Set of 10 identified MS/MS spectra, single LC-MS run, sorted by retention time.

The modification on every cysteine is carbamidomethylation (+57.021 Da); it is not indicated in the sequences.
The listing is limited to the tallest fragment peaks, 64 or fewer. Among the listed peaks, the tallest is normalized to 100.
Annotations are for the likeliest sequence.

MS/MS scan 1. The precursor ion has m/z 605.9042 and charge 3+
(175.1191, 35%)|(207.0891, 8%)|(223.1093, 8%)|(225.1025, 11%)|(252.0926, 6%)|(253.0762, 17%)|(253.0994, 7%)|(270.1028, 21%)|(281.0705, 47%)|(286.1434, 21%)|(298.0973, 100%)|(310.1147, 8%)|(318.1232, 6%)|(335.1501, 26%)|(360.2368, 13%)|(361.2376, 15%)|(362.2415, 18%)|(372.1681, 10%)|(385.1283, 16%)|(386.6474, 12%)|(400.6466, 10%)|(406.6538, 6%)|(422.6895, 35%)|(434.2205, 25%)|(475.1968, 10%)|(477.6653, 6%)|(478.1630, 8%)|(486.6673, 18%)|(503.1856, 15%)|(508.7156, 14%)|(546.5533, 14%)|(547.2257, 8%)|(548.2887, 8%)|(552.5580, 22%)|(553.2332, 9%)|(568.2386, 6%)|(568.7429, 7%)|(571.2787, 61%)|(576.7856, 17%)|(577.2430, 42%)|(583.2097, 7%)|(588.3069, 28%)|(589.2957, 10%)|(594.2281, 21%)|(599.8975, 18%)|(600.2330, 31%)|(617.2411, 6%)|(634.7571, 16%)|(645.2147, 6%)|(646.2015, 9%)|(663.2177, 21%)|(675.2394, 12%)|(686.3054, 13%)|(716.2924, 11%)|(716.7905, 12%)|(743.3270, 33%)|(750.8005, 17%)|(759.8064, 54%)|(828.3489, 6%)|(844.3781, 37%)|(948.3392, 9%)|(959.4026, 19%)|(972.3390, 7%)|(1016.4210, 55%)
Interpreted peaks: 175.1191 = y1 +R, 335.1501 = y2 +C, 434.2205 = y3 +V, 571.2787 = y4 +H, 286.1434 = y4^2+, 686.3054 = y5 +D, 743.3270 = y6 +G, 372.1681 = y6^2+, 844.3781 = y7 +T, 422.6895 = y7^2+, 959.4026 = y8 +D, 1016.4210 = y9 +G, 508.7156 = y9^2+, 577.2430 = y10^2+ +H, 634.7571 = y11^2+ +D, 716.2924 = y12^2+ +Y, 759.8064 = y13^2+ +S, 828.3489 = y14^2+ +H, 552.5580 = y14^3+, 298.0973 = b2 +CH, 385.1283 = b3 +S, 663.2177 = b5 +YD, 400.6466 = b6^2+ +H, 972.3390 = b8 +GD, 486.6673 = b8^2+, 318.1232 = y2-NH3, 568.2386 = y10-H2O^2+, 750.8005 = y13-H2O^2+, 645.2147 = b5-H2O, 477.6653 = b8-H2O^2+, 270.1028 = a2, 599.8975 = precursor-H2O^3+, 600.2330 = precursor-NH3^3+, 310.1147 = internal-DHG, 503.1856 = internal-HSYD, 478.1630 = b8-H2O^2+ isotope, 568.7429 = y10-H2O^2+ isotope, 716.7905 = y12^2+ isotope
Likeliest peptide: CHSYDHGDTGDHVCR (99%)
Precursor mass error: +3.2 ppm | Explained intensity: 72% | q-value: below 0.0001 | Protein's organism: Bombyx mori

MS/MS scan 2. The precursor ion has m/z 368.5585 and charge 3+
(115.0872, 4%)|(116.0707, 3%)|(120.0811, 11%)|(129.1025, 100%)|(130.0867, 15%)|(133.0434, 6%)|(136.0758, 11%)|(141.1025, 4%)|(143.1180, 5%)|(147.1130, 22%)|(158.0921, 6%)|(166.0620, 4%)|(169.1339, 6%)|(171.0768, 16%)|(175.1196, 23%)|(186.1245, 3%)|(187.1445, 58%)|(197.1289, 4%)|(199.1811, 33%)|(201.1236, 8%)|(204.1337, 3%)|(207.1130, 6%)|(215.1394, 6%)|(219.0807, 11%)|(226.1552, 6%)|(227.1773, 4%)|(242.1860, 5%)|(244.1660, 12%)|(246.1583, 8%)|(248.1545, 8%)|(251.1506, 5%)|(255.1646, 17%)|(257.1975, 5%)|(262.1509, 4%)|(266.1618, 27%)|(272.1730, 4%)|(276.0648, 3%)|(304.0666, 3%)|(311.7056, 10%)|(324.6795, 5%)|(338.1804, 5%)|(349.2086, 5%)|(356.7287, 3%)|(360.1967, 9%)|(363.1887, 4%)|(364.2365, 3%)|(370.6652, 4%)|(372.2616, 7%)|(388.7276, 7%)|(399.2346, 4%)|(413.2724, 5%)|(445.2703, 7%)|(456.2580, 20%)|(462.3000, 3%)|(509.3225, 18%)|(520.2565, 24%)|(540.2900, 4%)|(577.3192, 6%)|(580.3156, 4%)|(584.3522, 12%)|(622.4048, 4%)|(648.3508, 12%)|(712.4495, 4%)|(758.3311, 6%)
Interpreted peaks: 175.1196 = y1 +R, 520.2565 = y4 +PTM[Oxidation], 648.3508 = y5 +K, 324.6795 = y5^2+, 388.7276 = y6^2+ +K, 445.2703 = y7^2+ +I, 215.1394 = b2 +TI, 158.0921 = y1-NH3, 456.2580 = y4-CH4SO, 584.3522 = y5-CH4SO, 712.4495 = y6-CH4SO, 356.7287 = y6-CH4SO^2+, 413.2724 = y7-CH4SO^2+, 197.1289 = b2-H2O, 187.1445 = a2
Likeliest peptide: TIIKKPTM[Oxidation]R (99%)
Precursor mass error: +0.4 ppm | Explained intensity: 29% | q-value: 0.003 | Protein's organism: Bombyx mori

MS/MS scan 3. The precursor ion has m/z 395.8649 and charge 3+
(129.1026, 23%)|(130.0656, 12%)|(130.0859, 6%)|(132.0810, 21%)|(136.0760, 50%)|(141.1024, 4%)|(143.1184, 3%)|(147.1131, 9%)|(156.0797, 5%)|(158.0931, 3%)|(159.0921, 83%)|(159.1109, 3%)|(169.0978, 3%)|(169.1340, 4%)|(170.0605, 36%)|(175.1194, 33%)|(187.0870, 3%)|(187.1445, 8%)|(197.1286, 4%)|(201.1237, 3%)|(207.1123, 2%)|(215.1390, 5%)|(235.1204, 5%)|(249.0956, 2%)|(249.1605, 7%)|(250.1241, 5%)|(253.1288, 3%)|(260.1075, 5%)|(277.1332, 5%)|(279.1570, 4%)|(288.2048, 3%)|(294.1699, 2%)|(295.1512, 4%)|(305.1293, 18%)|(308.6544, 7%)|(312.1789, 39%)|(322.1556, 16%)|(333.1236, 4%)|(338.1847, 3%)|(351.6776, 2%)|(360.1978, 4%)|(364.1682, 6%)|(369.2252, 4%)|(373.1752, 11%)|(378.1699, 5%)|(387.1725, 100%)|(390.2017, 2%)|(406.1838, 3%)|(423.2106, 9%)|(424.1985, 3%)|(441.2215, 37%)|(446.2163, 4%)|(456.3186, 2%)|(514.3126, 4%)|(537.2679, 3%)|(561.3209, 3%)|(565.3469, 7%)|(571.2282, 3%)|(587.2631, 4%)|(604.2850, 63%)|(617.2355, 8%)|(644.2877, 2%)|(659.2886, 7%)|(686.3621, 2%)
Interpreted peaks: 147.1131 = y1 +K, 390.2017 = y3 +NE, 537.2679 = y4 +F, 129.1026 = y1-H2O, 130.0859 = y1-NH3, 130.0656 = y2-NH3^2+, 373.1752 = y3-NH3, 187.0870 = y3-NH3^2+, 446.2163 = y7-H2O^2+, 249.1605 = a2, 136.0760 = imm. Y
Likeliest peptide: YIEDKFNEK (90%)
Precursor mass error: +1.3 ppm | Explained intensity: 17% | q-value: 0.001

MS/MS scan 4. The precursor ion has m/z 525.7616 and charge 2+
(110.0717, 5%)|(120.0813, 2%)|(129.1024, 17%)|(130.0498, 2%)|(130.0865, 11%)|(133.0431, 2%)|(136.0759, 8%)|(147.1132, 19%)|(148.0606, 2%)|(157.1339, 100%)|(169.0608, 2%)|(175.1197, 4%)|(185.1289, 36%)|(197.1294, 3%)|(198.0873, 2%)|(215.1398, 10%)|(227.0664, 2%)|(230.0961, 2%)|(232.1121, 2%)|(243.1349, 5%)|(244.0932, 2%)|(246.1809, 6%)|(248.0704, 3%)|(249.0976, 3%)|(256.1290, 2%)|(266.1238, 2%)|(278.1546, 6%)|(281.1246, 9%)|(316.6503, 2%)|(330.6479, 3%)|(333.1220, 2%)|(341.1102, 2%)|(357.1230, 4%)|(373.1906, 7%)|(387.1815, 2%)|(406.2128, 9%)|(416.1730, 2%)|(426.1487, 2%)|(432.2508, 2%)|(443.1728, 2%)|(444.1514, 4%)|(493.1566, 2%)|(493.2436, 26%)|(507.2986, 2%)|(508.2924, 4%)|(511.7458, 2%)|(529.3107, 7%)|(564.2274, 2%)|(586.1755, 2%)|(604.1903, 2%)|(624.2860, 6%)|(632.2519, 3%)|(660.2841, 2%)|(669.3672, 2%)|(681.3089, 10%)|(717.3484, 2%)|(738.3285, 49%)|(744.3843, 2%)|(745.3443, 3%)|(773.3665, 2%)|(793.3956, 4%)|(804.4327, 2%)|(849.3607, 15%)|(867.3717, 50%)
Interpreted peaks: 147.1132 = y1 +K, 243.1349 = b2 +EL, 129.1024 = y1-H2O, 130.0865 = y1-NH3, 744.3843 = y7-CH4SO, 215.1398 = a2
Likeliest peptide: ELANDITM[Oxidation]K (90%)
Precursor mass error: +2.2 ppm | Explained intensity: 13% | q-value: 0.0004 | Protein's organism: Bombyx mori

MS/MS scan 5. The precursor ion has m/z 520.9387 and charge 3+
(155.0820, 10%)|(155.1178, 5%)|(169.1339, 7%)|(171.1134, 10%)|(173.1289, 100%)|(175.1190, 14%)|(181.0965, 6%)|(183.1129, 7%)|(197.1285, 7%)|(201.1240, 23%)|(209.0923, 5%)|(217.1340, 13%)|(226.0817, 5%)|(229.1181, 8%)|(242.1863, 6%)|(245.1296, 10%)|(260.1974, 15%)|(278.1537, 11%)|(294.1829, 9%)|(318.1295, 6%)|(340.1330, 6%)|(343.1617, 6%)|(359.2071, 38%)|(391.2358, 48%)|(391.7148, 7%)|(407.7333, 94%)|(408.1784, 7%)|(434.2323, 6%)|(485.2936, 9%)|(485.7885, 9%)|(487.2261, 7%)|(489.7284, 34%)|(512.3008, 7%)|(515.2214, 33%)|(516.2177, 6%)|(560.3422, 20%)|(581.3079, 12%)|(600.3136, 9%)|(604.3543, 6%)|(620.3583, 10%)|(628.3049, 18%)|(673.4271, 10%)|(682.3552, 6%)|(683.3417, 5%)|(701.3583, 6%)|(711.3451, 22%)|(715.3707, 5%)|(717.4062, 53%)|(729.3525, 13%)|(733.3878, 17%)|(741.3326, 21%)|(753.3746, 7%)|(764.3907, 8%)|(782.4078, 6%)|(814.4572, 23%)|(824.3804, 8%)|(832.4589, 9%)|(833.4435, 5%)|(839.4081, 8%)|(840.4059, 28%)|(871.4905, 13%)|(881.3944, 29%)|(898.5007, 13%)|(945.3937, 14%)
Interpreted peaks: 294.1829 = y2 +FK, 391.2358 = y3 +P, 604.3543 = y5 +NV, 733.3878 = y6 +E, 832.4589 = y7 +V, 515.2214 = b5, 628.3049 = b6 +L, 729.3525 = b7 +T, 715.3707 = y6-H2O, 814.4572 = y7-H2O, 407.7333 = y7-H2O^2+, 711.3451 = b7-H2O, 487.2261 = a5, 600.3136 = a6, 701.3583 = a7, 343.1617 = internal-VEN
Likeliest peptide: GRDGELTVENVPFK (99%)
Precursor mass error: -0.1 ppm | Explained intensity: 33% | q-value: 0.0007 | Protein's organism: Bombyx mori

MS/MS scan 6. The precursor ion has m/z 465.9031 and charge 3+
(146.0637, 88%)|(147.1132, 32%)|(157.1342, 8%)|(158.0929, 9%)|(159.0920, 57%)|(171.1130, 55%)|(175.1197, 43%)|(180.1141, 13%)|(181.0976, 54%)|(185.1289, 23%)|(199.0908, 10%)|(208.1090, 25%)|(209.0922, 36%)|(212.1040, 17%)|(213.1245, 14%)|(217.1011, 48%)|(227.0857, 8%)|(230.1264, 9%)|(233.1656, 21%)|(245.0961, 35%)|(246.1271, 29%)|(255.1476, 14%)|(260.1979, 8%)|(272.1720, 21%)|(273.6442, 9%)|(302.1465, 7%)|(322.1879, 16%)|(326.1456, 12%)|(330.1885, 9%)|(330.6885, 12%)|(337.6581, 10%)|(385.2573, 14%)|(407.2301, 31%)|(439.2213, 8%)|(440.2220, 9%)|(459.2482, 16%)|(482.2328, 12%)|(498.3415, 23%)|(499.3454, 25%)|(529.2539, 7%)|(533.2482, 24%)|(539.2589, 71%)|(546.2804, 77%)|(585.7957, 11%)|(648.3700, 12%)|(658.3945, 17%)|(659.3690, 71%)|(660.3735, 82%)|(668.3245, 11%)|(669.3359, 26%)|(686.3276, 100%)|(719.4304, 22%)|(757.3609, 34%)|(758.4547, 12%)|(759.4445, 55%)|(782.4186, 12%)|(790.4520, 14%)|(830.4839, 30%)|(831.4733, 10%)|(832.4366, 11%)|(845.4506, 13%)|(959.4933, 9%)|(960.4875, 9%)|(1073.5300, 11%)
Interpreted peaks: 175.1197 = y1 +R, 322.1879 = y2 +F, 459.2482 = y3 +H, 230.1264 = y3^2+, 546.2804 = y4 +S, 273.6442 = y4^2+, 659.3690 = y5 +L, 330.1885 = y5^2+, 845.4506 = y6 +W, 959.4933 = y7 +N, 1073.5300 = y8 +N, 585.7957 = y9^2+ +P, 158.0929 = y1-NH3, 529.2539 = y4-NH3, 208.1090 = b2-H2O, 209.0922 = b2-NH3, 533.2482 = b5-H2O, 326.1456 = internal-PNN, 159.0920 = imm. W
Likeliest peptide: QPPNNWLSHFR (99%)
Precursor mass error: +2.2 ppm | Explained intensity: 28% | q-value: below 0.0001 | Protein's organism: Bombyx mori

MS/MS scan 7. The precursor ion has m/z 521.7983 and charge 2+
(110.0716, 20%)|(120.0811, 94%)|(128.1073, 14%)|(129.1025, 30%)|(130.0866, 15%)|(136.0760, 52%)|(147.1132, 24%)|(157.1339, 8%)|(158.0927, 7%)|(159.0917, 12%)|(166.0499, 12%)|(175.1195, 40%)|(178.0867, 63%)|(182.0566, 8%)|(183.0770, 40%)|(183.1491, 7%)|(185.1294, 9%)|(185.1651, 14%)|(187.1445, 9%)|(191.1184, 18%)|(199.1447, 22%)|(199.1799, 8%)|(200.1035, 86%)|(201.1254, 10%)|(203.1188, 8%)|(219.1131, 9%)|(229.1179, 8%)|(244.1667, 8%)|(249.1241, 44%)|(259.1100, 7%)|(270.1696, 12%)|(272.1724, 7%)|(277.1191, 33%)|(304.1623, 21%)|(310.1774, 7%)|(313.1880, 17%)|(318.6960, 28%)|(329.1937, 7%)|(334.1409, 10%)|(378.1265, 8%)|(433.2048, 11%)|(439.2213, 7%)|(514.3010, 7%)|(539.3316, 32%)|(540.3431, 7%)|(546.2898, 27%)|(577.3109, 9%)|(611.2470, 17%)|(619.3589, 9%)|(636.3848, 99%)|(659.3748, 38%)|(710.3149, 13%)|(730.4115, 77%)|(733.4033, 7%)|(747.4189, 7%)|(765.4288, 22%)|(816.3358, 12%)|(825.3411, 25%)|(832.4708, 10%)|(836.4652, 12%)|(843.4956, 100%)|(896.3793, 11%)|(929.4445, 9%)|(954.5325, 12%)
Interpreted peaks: 175.1195 = y1 +R, 304.1623 = y2 +E, 433.2048 = y3 +E, 546.2898 = y4 +L, 659.3748 = y5 +L, 730.4115 = y6 +A, 843.4956 = y7 +L, 200.1035 = b2 +AQ, 313.1880 = b3 +L, 158.0927 = y1-NH3, 954.5325 = y8-NH3, 183.0770 = b2-NH3
Likeliest peptide: AQLALLEER (99%)
Precursor mass error: +0.2 ppm | Explained intensity: 33% | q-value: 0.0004 | Protein's organism: Bombyx mori

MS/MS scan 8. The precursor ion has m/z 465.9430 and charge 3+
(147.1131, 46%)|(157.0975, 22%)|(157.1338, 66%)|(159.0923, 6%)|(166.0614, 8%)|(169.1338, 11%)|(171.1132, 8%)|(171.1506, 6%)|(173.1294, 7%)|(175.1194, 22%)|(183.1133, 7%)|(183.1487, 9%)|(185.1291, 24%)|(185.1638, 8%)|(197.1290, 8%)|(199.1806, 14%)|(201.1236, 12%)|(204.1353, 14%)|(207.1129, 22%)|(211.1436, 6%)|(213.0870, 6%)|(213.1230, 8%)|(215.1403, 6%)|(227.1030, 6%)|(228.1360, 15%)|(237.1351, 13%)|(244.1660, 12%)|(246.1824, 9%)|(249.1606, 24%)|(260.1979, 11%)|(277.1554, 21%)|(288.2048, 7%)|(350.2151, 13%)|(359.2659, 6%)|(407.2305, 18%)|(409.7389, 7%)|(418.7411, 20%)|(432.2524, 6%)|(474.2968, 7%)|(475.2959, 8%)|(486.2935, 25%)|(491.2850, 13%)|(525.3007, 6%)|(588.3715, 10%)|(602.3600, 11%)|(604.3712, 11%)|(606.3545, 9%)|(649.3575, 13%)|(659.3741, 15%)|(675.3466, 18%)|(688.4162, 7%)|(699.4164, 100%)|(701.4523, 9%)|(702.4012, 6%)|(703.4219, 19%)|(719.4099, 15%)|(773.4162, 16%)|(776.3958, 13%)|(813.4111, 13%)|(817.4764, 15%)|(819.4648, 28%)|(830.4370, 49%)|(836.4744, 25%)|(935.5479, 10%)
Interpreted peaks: 175.1194 = y1 +R, 288.2048 = y2 +I, 602.3600 = y5 +TNV, 699.4164 = y6 +P, 350.2151 = y6^2+, 836.4744 = y7 +H, 418.7411 = y7^2+, 935.5479 = y8 +V, 606.3545 = y10^2+ +YL, 185.1291 = b2 +AL, 409.7389 = y7-H2O^2+, 157.1338 = a2, 525.3007 = internal-PTNVI
Likeliest peptide: ALYLVHPTNVIR (99%)
Precursor mass error: +2.7 ppm | Explained intensity: 32% | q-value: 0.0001 | Protein's organism: Bombyx mori

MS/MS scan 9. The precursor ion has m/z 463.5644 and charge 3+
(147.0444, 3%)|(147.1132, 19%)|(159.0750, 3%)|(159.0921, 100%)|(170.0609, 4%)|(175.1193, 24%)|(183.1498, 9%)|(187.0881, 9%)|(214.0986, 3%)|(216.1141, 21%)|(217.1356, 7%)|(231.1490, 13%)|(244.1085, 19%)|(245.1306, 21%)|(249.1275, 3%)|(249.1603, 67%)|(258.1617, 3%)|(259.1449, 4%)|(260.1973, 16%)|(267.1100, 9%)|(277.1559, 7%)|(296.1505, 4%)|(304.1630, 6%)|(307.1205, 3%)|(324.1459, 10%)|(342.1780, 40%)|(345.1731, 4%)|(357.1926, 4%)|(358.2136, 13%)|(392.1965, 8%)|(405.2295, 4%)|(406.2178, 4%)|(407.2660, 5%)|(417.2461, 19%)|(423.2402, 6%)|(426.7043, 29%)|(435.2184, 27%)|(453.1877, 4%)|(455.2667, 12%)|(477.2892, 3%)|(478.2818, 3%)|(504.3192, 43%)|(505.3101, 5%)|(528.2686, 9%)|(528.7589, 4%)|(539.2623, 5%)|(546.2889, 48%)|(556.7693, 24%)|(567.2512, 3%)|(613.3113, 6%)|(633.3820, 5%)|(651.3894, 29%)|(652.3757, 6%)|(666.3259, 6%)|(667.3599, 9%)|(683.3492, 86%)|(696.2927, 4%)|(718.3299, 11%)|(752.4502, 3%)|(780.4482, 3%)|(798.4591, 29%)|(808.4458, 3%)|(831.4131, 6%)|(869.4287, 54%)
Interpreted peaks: 175.1193 = y1 +R, 304.1630 = y2 +E, 417.2461 = y3 +I, 546.2889 = y4 +E, 683.3492 = y5 +H, 342.1780 = y5^2+, 869.4287 = y6 +W, 435.2184 = y6^2+, 556.7693 = y8^2+ +GW, 613.3113 = y9^2+ +L, 277.1559 = b2 +YL, 666.3259 = y5-NH3, 426.7043 = y6-NH3^2+, 259.1449 = b2-H2O, 249.1603 = a2, 216.1141 = internal-GW-CO, 244.1085 = internal-GW, 267.1100 = internal-HE, 296.1505 = internal-WH-CO, 324.1459 = internal-WH, 357.1926 = internal-LGW, 453.1877 = internal-WHE, 567.2512 = internal-GWWH, 159.0921 = imm. W
Likeliest peptide: YLGWWHEIER (99%)
Precursor mass error: +2.9 ppm | Explained intensity: 64% | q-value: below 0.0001
Likely interfering peptide: KFFPFLK, 2+, precursor 463.78. Ions: 147.1132 = y1, 260.1973 = y2, 407.2660 = y3, 423.2402 = b3, 504.3192 = y4, 651.3894 = y5, 667.3599 = b5, 780.4482 = b6, 798.4591 = y6

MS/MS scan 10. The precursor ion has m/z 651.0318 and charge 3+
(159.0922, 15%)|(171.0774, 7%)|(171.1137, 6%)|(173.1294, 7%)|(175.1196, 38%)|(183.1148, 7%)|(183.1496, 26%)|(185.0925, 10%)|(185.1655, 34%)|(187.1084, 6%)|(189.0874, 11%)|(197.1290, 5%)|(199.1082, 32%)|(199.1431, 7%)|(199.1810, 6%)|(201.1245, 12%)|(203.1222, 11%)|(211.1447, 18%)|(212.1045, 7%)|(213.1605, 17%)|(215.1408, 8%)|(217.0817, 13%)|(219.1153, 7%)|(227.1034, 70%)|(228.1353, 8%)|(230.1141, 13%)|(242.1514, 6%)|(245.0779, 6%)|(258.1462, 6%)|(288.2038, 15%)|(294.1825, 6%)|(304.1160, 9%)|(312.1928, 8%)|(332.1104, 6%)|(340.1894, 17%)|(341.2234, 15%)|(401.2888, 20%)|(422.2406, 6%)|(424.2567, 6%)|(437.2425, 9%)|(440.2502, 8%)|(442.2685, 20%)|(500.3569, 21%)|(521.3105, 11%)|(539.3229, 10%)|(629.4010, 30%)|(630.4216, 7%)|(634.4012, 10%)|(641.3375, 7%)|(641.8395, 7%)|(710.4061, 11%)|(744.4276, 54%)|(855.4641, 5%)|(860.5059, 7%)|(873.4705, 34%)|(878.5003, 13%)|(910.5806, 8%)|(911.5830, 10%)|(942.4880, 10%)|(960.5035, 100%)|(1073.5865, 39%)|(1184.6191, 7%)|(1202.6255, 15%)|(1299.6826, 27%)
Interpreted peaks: 175.1196 = y1 +R, 288.2038 = y2 +L, 401.2888 = y3 +L, 500.3569 = y4 +V, 629.4010 = y5 +E, 744.4276 = y6 +D, 873.4705 = y7 +E, 437.2425 = y7^2+, 960.5035 = y8 +S, 1073.5865 = y9 +I, 1202.6255 = y10 +E, 1299.6826 = y11 +P, 213.1605 = b2 +LV, 341.2234 = b3 +Q, 442.2685 = b4 +T, 539.3229 = b5 +P, 878.5003 = b8 +IPE, 855.4641 = y7-H2O, 942.4880 = y8-H2O, 1184.6191 = y10-H2O, 641.3375 = y11-H2O^2+, 424.2567 = b4-H2O, 521.3105 = b5-H2O, 185.1655 = a2, 171.1137 = internal-TP-CO, 173.1294 = internal-IS-CO, 183.1148 = internal-IS-H2O, 183.1496 = internal-PI-CO, 189.0874 = internal-SE-CO, 199.1082 = internal-TP, 201.1245 = internal-IS, 211.1447 = internal-PI, 212.1045 = internal-QT-H2O, 217.0817 = internal-SE, 227.1034 = internal-PE, 228.1353 = internal-VQ, 230.1141 = internal-QT, 245.0779 = internal-ED, 294.1825 = internal-TPI-H2O, 312.1928 = internal-TPI, 332.1104 = internal-SED, 340.1894 = internal-IPE, 440.2502 = internal-QTPI, 641.8395 = y11-H2O^2+ isotope
Likeliest peptide: LVQTPIPEISEDEVLLR (99%)
Precursor mass error: +3.2 ppm | Explained intensity: 84% | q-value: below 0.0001 | Protein's organism: Bombyx mori

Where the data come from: The analysed material came from Bombyx mori. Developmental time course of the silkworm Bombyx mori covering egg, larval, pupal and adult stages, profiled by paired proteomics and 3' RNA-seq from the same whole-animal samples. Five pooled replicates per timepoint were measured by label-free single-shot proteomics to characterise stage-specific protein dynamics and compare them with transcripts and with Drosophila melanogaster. Sample details: material: whole animal; time: pupa, day 3 post-pupation; stage: pupa. Digestion: trypsin. These are HCD spectra acquired on Orbitrap Exploris 480.